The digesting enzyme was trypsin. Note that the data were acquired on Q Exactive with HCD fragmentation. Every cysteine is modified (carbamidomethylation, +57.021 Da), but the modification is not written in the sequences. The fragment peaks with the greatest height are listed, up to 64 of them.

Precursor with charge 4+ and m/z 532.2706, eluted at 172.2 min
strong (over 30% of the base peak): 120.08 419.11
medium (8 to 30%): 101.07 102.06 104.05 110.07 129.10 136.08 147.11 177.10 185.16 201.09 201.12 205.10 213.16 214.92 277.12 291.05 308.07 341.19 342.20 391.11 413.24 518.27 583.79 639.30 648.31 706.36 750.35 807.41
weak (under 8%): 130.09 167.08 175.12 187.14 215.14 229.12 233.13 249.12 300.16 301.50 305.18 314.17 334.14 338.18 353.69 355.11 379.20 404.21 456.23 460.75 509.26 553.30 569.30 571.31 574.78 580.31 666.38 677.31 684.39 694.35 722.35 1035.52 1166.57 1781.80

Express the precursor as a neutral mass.
By the relation M = (m/z − 1.00728) × 4, M is 2125.053 Da.

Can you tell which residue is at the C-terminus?
K, lysine.

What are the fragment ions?
147.11,y1
341.19,y3
456.23,y4
569.30,y5
706.36,y6
353.69,y6^2
807.41,y7
404.21,y7^2
460.75,y8^2
1035.52,y9
518.27,y9^2
1166.57,y10
583.79,y10^2
648.31,y11^2
750.35,y13^2
213.16,b2
342.20,b3
413.24,b4
684.39,b7
129.10,y1-18
130.09,y1-17
509.26,y9-18^2
574.78,y10-18^2
639.30,y11-18^2
666.38,b7-18
185.16,a2
177.10,internal GF-28
187.14,internal LT-28
201.09,internal EA
201.12,internal VE-28
205.10,internal GF
215.14,internal LT
229.12,internal VE
249.12,internal FE-28
277.12,internal FE
300.16,internal VEA
314.17,internal EAL
334.14,internal GFE
102.06,Imm-E
104.05,Imm-M
110.07,Imm-H
120.08,Imm-F

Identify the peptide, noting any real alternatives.
* LVEALTGFEMDITHLDGHK	99%